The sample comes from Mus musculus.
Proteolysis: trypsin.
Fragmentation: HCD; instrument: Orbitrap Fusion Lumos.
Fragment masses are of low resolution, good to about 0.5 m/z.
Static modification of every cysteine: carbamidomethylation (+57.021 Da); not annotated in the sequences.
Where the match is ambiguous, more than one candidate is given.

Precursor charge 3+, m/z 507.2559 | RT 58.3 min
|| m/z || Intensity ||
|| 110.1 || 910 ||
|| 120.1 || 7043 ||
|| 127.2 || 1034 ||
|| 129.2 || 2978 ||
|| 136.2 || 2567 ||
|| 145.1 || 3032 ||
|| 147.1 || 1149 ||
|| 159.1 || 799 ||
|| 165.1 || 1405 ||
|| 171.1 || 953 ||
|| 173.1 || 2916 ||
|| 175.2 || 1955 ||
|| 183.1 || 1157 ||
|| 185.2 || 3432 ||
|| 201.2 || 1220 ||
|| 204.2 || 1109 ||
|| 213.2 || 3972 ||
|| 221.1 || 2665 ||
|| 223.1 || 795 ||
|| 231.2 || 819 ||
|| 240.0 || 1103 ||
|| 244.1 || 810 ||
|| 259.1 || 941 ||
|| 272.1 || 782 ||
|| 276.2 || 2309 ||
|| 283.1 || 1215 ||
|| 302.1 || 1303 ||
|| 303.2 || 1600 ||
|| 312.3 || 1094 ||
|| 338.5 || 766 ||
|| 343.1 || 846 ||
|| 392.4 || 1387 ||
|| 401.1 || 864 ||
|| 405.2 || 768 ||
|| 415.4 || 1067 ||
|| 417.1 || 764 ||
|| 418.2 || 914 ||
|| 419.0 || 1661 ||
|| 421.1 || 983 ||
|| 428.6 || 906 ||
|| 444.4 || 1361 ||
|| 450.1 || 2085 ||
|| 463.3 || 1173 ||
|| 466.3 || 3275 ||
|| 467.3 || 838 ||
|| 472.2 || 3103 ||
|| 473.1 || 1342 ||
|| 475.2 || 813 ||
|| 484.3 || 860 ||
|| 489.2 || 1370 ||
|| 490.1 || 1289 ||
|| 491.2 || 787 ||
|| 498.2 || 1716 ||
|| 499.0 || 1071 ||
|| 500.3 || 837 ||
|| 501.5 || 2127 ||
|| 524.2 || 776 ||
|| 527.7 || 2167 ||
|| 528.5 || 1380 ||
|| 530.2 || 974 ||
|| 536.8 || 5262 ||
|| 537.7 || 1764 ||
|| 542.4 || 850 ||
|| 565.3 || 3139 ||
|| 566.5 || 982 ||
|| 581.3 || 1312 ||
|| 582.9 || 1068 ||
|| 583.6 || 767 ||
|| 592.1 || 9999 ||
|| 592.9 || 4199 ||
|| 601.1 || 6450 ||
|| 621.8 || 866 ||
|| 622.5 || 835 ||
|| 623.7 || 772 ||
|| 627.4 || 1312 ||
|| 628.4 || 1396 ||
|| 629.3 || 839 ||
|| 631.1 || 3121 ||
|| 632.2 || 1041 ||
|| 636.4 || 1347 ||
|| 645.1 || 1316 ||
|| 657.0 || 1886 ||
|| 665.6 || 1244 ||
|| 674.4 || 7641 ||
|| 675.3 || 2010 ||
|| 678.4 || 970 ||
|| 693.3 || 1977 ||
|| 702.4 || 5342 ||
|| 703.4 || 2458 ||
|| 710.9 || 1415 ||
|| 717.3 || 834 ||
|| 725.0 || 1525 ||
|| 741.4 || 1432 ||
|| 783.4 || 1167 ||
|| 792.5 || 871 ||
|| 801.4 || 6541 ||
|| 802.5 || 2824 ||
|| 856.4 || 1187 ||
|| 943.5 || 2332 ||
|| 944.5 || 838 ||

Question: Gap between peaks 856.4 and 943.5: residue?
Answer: The gap comes to 87.1. The residue that fits is serine (S), residue mass 87.0.

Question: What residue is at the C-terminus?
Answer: Arginine [R].

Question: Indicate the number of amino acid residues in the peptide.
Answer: The peptide is 12 residues long.

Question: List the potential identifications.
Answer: ATFQESYQVYKR, 99%

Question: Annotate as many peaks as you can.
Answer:
674.4  y10^2+
120.1  immonium F
601.1  y9^2+
536.8  y8^2+
466.3  y3
565.3  y4
472.2  y7^2+
145.1  a2
173.1  b2
136.2  immonium Y
943.5  y7
527.7  b9^2+ or y8-H2O^2+
501.5  parent-H2O^3+
693.3  y5
175.2  y1
303.2  y2
725.0  y11^2+
856.4  y6
566.5  y4 iso1
467.3  y3 iso1
944.5  y7 iso1
405.2  b7-H2O^2+

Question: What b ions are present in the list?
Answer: b2.

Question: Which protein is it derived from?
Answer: Arginyl-tRNA--protein transferase 1 (Ate1, Q9Z2A5), residues 284 to 295.